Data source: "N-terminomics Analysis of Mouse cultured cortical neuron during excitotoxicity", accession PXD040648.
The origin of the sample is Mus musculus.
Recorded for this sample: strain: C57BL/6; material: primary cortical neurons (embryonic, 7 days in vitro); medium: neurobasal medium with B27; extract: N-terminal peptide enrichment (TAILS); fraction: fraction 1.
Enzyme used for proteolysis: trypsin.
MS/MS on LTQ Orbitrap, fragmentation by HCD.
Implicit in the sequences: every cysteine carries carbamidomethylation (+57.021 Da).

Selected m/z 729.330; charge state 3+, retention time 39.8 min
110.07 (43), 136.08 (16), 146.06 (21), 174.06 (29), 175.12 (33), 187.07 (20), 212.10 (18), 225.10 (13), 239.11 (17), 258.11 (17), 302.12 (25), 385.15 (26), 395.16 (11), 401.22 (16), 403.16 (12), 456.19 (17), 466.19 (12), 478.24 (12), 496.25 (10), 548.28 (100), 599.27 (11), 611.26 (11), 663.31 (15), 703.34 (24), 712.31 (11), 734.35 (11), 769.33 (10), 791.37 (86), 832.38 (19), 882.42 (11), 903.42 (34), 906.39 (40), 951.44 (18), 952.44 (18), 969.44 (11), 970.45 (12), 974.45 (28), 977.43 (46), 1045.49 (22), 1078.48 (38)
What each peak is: 175.12 y1; 548.28 y5; 663.31 y6; 734.35 y7; 791.37 y8; 906.39 y9; 977.43 y10; 1078.48 y11; 599.27 y12-H2O++; 187.07 int AD; 225.10 int SH; 239.11 int HT; 110.07 immonium H
Putative peptide: [Dimethyl]-M[Oxidation]QTAHTGLSHTADGADGQTSR - tentative, 40% / something unlisted - tentative, 60%
Observed mass: 2184.968 Da